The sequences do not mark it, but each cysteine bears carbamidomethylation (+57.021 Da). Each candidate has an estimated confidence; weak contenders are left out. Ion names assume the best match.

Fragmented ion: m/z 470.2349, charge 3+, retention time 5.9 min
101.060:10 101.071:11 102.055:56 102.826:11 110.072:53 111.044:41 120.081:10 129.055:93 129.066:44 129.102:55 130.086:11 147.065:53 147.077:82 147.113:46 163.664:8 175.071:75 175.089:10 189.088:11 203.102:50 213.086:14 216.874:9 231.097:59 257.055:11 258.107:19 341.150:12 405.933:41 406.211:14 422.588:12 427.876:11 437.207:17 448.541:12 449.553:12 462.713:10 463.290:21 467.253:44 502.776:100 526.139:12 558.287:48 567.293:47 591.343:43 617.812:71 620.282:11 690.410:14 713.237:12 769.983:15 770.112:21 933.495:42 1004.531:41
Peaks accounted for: y10 2+ at 502.776, a2 at 147.077, b2 at 175.071, y12 2+ at 617.812, int TE at 231.097, imm(E) at 102.055, y1-H2O at 129.102, int TE-CO at 203.102, y11-H2O 2+ at 558.287, y11 2+ at 567.293, y1 at 147.113, int AG at 129.066, y9 2+ at 467.253, y5 at 591.343, y9 at 933.495, y10 at 1004.531, y4 at 463.290, b3-H2O at 258.107, y6 at 690.410, int TE-H2O at 213.086, y1-NH3 at 130.086, imm(Q) at 101.071, int ST at 189.088
Putative IDs:
#1 SSTEAGGEVQTSKK: confident, 99%
Mods: none
Chemical formula: C56H97N17O25
Theoretical neutral mass: 1407.6842 Da
Precursor mass error: -0.9 ppm
Explained intensity: 66%
Backbone bonds with an ion: 8 of 13
From protein: Zinc finger protein 496 (ZNF496, Q96IT1)
Protein's organism: Homo sapiens
Measured neutral mass: 1407.683 Da
Order taken from the database: G6-E8, T11-K13

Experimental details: The sample was prepared from Homo sapiens. Proteins were subjected to digestion with trypsin. Fragmentation method: HCD.